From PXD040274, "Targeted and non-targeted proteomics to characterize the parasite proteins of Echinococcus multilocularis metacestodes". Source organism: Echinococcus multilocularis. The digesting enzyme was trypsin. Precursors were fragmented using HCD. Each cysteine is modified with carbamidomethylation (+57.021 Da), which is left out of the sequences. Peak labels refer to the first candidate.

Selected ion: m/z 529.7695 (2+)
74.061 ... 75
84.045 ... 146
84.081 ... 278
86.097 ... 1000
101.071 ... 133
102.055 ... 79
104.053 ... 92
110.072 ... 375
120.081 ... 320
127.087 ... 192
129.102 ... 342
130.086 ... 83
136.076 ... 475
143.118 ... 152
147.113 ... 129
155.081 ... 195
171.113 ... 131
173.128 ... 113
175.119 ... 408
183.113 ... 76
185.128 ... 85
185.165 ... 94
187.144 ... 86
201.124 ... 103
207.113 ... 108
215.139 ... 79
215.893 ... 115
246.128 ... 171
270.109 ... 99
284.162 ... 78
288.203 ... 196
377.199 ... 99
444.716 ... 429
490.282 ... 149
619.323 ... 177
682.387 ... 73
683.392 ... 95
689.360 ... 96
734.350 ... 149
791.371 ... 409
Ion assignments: y1+ +R at 175.12; y3+ +MA at 377.20; y4+ +I at 490.28; y5+ +E at 619.32; y6+ +D at 734.35; y7+ +G at 791.37; y8++ +P at 444.72; b2+ +LG at 171.11; a2+ at 143.12; internal GP-CO at 127.09; internal GP at 155.08; internal PGD at 270.11; imm. E-H2O at 84.05; imm. L/I at 86.10; imm. E at 102.06; imm. M at 104.05
Ranked matches:
* LGPGDEIMAR: very high
Elemental formula: C44H75N13O15S; Calculated mass: 1057.5226 Da; Matched intensity: 51%; Bond coverage: 7 of 9; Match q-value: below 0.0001; Organism: Echinococcus multilocularis; Order not shown by the fragments: L1-G2, M8-A9